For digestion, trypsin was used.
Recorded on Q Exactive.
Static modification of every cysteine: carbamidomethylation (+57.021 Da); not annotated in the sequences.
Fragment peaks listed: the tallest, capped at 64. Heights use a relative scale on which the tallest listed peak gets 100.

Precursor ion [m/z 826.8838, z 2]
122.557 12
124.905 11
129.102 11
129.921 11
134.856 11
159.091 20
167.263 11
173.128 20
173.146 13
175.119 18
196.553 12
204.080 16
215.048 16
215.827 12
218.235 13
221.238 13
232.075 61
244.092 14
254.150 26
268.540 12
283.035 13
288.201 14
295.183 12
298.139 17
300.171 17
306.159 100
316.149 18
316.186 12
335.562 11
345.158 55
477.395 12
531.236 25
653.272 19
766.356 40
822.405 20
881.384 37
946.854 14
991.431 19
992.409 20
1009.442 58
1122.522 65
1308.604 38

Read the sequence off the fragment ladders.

Neutral mass 1651.753 Da (precursor m/z 826.8838, 2+).

y fragments, read from the C-terminus, starting with one water and one proton (19.018):
y1 175.119: +156.101 = R
y2 306.159: +131.040 = M
y ion 653.272: +347.113 = a gap (residues unknown)
y ion 766.356: +113.084 = L/I
y ion 881.384: +115.028 = D
y ion 1009.442: +128.058 = Q
y ion 1122.522: +113.080 = L/I
y ion 1308.604: +186.082 = W
Last y ion to whole peptide (MH+): 344.16 = a gap (residues unknown)

b ions, from the N-terminus, starting at a proton (1.007):
b2 232.075: +231.068 = tentatively A + C(+57.02), order unknown
b3 345.158: +113.083 = L/I
b4 531.236: +186.078 = W

So far the sequence reads [231.068]LWLQDL[347.113]MR, with masses in place of the unread parts. Leu and Ile weigh the same, so both are written L.

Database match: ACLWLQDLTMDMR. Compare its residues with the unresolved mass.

Gap 231.068 -> AC[Carbamidomethyl] (231.068)
Gap 347.113 -> TMD (347.115)
The peptide's calculated mass is 1651.752 Da.

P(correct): 0.99
Peak assignments:
175.12 y1+
306.16 y2+
653.27 y5+
766.36 y6+
881.38 y7+
1009.44 y8+
1122.52 y9+
1308.60 y10+
232.08 b2+
345.16 b3+
531.24 b4+
991.43 y8-H2O+
992.41 y8-NH3+
204.08 a2+
244.09 QD internal
300.17 LW internal
159.09 imm(W)